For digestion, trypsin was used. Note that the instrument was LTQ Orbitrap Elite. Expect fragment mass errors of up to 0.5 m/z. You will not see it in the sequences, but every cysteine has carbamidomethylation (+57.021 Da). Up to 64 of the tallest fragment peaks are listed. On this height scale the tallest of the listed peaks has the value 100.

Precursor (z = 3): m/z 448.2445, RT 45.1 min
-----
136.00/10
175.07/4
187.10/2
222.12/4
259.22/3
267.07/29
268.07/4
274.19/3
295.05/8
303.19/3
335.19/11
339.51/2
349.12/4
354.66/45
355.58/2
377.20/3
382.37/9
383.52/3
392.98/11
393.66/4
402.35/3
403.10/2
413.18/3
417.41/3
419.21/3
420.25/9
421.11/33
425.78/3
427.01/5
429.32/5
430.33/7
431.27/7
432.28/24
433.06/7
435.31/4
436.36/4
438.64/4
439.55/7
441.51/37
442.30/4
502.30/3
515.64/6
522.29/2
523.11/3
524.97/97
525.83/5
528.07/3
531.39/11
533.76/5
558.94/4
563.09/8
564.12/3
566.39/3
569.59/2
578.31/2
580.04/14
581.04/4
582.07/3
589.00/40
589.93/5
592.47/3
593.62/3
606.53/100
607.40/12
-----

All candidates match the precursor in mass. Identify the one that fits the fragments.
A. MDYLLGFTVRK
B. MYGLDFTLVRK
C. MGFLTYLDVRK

MYGLDFTLVRK, labeled B. The counts of b and y ions that match are 5 for A, 9 for B and 5 for C.

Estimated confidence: 99%
Peak identities:
136.00 → immonium Y
267.07 → a2
295.05 → b2
303.19 → y2
382.37 → y6^2+
402.35 → y3
524.97 → y9^2+
580.04 → b5
581.04 → b5 isotope
606.53 → y10^2+